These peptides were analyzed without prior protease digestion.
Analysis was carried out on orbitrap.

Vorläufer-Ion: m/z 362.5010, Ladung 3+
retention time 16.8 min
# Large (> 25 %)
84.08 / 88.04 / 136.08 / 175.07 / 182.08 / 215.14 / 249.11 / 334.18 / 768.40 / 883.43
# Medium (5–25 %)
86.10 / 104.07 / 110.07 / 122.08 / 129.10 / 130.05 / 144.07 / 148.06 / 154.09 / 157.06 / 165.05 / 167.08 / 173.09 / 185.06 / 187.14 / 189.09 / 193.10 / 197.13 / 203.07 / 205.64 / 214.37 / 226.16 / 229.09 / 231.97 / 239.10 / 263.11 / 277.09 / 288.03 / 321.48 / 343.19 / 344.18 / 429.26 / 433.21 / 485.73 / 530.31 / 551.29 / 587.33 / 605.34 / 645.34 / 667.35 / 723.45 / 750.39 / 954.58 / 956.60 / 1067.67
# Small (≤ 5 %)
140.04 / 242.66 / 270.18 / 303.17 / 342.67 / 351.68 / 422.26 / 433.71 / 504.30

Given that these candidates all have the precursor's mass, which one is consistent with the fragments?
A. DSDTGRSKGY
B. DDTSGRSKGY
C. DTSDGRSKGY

A, sequence DSDTGRSKGY. Number of matched b and y ions: 8 for A, 5 for B and 5 for C.

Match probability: 99%
Peak annotations:
84.08	imm(K-NH3)
88.04	a1
136.08	imm(Y)
175.07	a2
182.08	y1
185.06	b2-H2O
203.07	b2
239.10	y2
334.18	y6^2
429.26	internal GRSK
433.21	y8-H2O^2
433.71	y8-NH3^2
485.73	y9^2
667.35	y6
750.39	y7-H2O
768.40	y7
883.43	y8